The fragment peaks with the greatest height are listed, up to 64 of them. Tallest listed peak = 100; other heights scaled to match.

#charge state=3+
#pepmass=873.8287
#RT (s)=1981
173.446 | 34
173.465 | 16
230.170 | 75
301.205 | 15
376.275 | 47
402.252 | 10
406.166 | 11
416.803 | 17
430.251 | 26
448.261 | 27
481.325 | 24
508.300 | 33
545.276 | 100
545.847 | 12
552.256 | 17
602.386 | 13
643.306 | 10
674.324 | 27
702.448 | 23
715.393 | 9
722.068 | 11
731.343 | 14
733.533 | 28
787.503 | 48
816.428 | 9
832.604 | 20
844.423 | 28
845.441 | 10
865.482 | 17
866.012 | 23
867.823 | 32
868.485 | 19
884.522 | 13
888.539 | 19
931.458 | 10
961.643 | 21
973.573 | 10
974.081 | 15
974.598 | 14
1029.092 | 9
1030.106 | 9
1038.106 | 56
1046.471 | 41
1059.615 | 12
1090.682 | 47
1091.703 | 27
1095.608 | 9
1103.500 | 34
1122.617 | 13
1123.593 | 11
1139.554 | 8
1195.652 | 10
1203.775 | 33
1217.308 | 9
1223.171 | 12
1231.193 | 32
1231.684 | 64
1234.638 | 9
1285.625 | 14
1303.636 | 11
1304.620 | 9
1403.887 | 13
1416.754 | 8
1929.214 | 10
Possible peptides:
  [+229.1629]-AEN[+0.9840]EGLSDGLSLIEEVK[+229.1629]K[+229.1629] - 99%
Chemical formula: C106[13C]12H198N23[15N]3O39; Calculated monoisotopic mass: 2618.4623 Da; Precursor mass error: +0.7 ppm; Intensity explained: 65%; Cleavages seen: 17 of 17; Neutral mass: 2618.464 Da
Annotated peaks:
tag ion: 230.170
b(1): 301.205
y(1): 376.275
a(2): 402.252
y(3)^2: 416.803
b(2): 430.251
y(4)^2: 481.325
b(3): 545.276
y(5)^2: 545.847
y(6)^2: 602.386
b(4): 674.324
y(8)^2: 702.448
b(5): 731.343
y(2): 733.533
y(10)^2: 787.503
a(6): 816.428
y(3): 832.604
b(6): 844.423
parent-H2O^3: 867.823
y(12)^2: 888.539
b(7): 931.458
y(4): 961.643
y(14)^2: 973.573
y(14)^2 iso1: 974.081
y(15)-H2O^2: 1029.092
y(15)^2: 1038.106
b(8): 1046.471
y(5): 1090.682
y(16)^2: 1095.608
b(9): 1103.500
b(17)^2: 1122.617
y(6): 1203.775
b(11)-H2O: 1285.625
b(11): 1303.636
y(8): 1403.887

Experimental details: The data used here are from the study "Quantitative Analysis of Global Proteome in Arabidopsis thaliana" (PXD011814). The specimen is from Arabidopsis thaliana. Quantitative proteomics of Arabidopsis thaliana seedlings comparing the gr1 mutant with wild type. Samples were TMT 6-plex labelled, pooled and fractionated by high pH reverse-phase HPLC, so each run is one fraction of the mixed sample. Experimental condition: material: seedling. Protein cleavage by trypsin. For these measurements the instrument was Q Exactive and fragmentation was done by HCD.